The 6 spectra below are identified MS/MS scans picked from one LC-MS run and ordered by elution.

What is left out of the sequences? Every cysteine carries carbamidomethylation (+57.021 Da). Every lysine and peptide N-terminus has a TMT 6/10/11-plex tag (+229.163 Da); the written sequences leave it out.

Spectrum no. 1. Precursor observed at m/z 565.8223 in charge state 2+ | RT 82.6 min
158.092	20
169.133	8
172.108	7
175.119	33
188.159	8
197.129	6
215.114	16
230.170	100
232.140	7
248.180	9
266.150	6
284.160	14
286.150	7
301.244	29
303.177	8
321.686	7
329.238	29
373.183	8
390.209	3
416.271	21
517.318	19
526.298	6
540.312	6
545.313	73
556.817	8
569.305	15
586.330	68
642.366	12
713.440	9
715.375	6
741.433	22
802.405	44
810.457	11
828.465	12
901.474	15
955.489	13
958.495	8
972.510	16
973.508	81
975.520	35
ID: VSEPVSAGR
ID confidence: 0.99
Chemical formula: C45[13C]4H84N13[15N]O16
Matched intensity: 74%
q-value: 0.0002
Protein: Target of Nesh-SH3 (ABI3BP, Q7Z7G0)
Position in protein: 930-938
Annotation:
158.092	20	y1-NH3
169.133	8	int PV-CO
172.108	7	?
175.119	33	y1
188.159	8	?
197.129	6	int PV
215.114	16	y2-NH3
230.170	100	cleaved tag
232.140	7	y2
248.180	9	?
266.150	6	int PVS-H2O
284.160	14	int PVS
286.150	7	y3-NH3
301.244	29	a1
303.177	8	y3
321.686	7	?
329.238	29	b1
373.183	8	y4-NH3
390.209	3	y4
416.271	21	b2
517.318	19	a3
526.298	6	?
540.312	6	?
545.313	73	b3
556.817	8	prec-H2O^2
569.305	15	y6-NH3
586.330	68	y6
642.366	12	b4
713.440	9	a5
715.375	6	y7
741.433	22	b5
802.405	44	y8
810.457	11	b6-H2O
828.465	12	b6
901.474	15	?
955.489	13	?
958.495	8	?
972.510	16	?
973.508	81	?
975.520	35	?

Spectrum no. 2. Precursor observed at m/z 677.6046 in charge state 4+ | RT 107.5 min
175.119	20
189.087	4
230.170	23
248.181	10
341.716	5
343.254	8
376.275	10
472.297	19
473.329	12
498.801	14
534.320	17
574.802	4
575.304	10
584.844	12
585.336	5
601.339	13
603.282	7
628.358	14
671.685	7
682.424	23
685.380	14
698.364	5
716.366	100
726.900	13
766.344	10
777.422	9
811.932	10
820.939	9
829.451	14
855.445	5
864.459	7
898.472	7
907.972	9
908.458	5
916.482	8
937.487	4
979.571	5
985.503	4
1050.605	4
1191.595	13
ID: LEEDISSSM(ox)TNSTAASRPPVTLR
ID confidence: 0.90
Chemical formula: C109[13C]4H192N31[15N]O42S
Matched intensity: 69%
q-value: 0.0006
Protein: Poly(rC)-binding protein 2 (PCBP2, Q15366)
Position in protein: 79-101
Annotation:
175.119	20	y1
189.087	4	int ST
230.170	23	cleaved tag
248.181	10	?
341.716	5	y6^2
343.254	8	b1
376.275	10	?
472.297	19	b2
473.329	12	?
498.801	14	y9^2
534.320	17	y10^2
574.802	4	?
575.304	10	?
584.844	12	y11^2
585.336	5	?
601.339	13	b3
603.282	7	?
628.358	14	y12^2
671.685	7	?
682.424	23	y6
685.380	14	y13^2
698.364	5	?
716.366	100	b4
726.900	13	y14-H2O^2
766.344	10	?
777.422	9	?
811.932	10	?
820.939	9	?
829.451	14	b5
855.445	5	?
864.459	7	?
898.472	7	b6-H2O
907.972	9	?
908.458	5	?
916.482	8	b6
937.487	4	?
979.571	5	y9-NH3
985.503	4	b7-H2O
1050.605	4	y10-NH3
1191.595	13	?

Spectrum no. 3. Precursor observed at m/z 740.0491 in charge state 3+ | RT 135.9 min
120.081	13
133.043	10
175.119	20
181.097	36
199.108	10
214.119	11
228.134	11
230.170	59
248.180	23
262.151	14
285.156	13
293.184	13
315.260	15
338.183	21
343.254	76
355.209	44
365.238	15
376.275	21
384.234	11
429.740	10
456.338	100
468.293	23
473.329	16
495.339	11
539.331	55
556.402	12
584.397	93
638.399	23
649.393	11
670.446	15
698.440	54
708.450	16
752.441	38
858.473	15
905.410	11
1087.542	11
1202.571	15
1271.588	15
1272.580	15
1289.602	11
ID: LLQNCNDDSLNVALPM(ox)R
ID confidence: 0.90
Chemical formula: C89[13C]4H157N26[15N]O31S2
Matched intensity: 75%
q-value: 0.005
Protein: Ubiquitin-protein ligase E3C (UBE3C, Q15386)
Position in protein: 154-170
Annotation:
120.081	13	?
133.043	10	imm(C(cam))
175.119	20	y1
181.097	36	?
199.108	10	?
214.119	11	int NV
228.134	11	int LN
230.170	59	cleaved tag
248.180	23	?
262.151	14	?
285.156	13	int NVA
293.184	13	?
315.260	15	a1
338.183	21	?
343.254	76	b1
355.209	44	y3-CH4SO
365.238	15	?
376.275	21	?
384.234	11	?
429.740	10	?
456.338	100	b2
468.293	23	y4-CH4SO
473.329	16	?
495.339	11	?
539.331	55	y5-CH4SO
556.402	12	a3
584.397	93	b3
638.399	23	y6-CH4SO
649.393	11	?
670.446	15	a4
698.440	54	b4
708.450	16	?
752.441	38	y7-CH4SO
858.473	15	b5
905.410	11	?
1087.542	11	b7
1202.571	15	b8
1271.588	15	b9-H2O
1272.580	15	b9-NH3
1289.602	11	b9

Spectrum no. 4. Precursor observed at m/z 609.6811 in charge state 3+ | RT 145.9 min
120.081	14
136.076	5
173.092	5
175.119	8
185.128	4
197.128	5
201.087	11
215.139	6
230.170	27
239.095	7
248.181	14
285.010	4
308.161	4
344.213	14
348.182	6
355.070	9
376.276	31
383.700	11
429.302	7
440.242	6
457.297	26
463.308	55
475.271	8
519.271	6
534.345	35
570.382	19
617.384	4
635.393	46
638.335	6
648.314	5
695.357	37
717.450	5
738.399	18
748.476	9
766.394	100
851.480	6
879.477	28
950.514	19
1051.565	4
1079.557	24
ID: TGSYGALAEITASK
ID confidence: 0.99
Chemical formula: C75[13C]8H137N17[15N]2O26
Matched intensity: 75%
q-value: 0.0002
Protein: Protein phosphatase 1 regulatory subunit 12A (PPP1R12A, O14974)
Position in protein: 443-456
Annotation:
120.081	14	?
136.076	5	imm(Y)
173.092	5	int TA
175.119	8	?
185.128	4	int AL
197.128	5	int IT-H2O
201.087	11	int AE
215.139	6	int IT
230.170	27	cleaved tag
239.095	7	?
248.181	14	?
285.010	4	?
308.161	4	?
344.213	14	?
348.182	6	?
355.070	9	?
376.276	31	y1
383.700	11	?
429.302	7	?
440.242	6	?
457.297	26	?
463.308	55	y2
475.271	8	b3
519.271	6	?
534.345	35	y3
570.382	19	?
617.384	4	y4-H2O
635.393	46	y4
638.335	6	b4
648.314	5	?
695.357	37	b5
717.450	5	?
738.399	18	a6
748.476	9	y5
766.394	100	b6
851.480	6	a7
879.477	28	b7
950.514	19	b8
1051.565	4	a9
1079.557	24	b9

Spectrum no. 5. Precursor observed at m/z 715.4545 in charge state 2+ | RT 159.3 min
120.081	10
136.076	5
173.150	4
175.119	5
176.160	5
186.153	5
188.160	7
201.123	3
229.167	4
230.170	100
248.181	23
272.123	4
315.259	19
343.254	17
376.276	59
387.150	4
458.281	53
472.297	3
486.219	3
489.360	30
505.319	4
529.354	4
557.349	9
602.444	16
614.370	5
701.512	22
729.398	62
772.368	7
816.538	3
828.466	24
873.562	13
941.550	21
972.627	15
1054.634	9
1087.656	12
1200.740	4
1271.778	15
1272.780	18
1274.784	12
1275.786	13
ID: IDVGDVILK
ID confidence: 0.99
Chemical formula: C60[13C]8H118N12[15N]2O18
Matched intensity: 77%
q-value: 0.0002
Protein: Tyrosine-protein phosphatase non-receptor type 13 (PTPN13, Q12923)
Position in protein: 1548-1556
Annotation:
120.081	10	?
136.076	5	?
173.150	4	?
175.119	5	?
176.160	5	?
186.153	5	?
188.160	7	?
201.123	3	?
229.167	4	?
230.170	100	cleaved tag
248.181	23	?
272.123	4	int DVG
315.259	19	a1
343.254	17	b1
376.276	59	y1
387.150	4	int DVGD
458.281	53	b2
472.297	3	?
486.219	3	?
489.360	30	y2
505.319	4	?
529.354	4	a3
557.349	9	b3
602.444	16	y3
614.370	5	b4
701.512	22	y4
729.398	62	b5
772.368	7	?
816.538	3	y5
828.466	24	b6
873.562	13	y6
941.550	21	b7
972.627	15	y7
1054.634	9	b8
1087.656	12	y8
1200.740	4	?
1271.778	15	?
1272.780	18	?
1274.784	12	?
1275.786	13	?

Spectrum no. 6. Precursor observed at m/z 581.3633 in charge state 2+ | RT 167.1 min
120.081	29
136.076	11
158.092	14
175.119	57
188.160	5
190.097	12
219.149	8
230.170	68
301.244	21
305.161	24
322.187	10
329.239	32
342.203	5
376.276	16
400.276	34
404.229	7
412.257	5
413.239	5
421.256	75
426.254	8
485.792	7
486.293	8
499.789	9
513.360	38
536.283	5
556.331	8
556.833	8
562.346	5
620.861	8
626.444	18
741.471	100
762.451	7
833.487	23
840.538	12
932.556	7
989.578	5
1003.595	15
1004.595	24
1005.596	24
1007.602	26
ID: VALLDVFR
ID confidence: 0.99
Chemical formula: C52[13C]4H93N12[15N]O13
Matched intensity: 73%
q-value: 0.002
Protein: DNA replication licensing factor MCM3 (MCM3, P25205)
Position in protein: 749-756
Annotation:
120.081	29	imm(F)
136.076	11	?
158.092	14	y1-NH3
175.119	57	y1
188.160	5	?
190.097	12	?
219.149	8	?
230.170	68	cleaved tag
301.244	21	a1
305.161	24	y2-NH3
322.187	10	y2
329.239	32	b1
342.203	5	int LLD
376.276	16	?
400.276	34	b2
404.229	7	y3-NH3
412.257	5	?
413.239	5	int ALLD
421.256	75	y3
426.254	8	?
485.792	7	?
486.293	8	?
499.789	9	?
513.360	38	b3
536.283	5	y4
556.331	8	?
556.833	8	?
562.346	5	?
620.861	8	?
626.444	18	b4
741.471	100	b5
762.451	7	y6
833.487	23	y7
840.538	12	b6
932.556	7	?
989.578	5	?
1003.595	15	?
1004.595	24	?
1005.596	24	?
1007.602	26	?

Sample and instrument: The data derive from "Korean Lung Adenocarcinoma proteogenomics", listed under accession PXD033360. The sample originates from Homo sapiens. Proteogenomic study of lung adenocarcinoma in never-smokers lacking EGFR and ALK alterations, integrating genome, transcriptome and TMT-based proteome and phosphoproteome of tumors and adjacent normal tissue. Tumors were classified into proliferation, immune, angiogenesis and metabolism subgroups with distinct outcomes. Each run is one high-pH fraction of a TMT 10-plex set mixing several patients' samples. Sample details: material: lung tissue; clinical group: never-smoker lung adenocarcinoma without EGFR or ALK alteration; extract: tryptic peptides, high-pH reversed-phase fraction, global proteome; fraction: 3. The protein sample was treated with trypsin for digestion. Fragmentation was carried out by HCD, with Q Exactive as the instrument.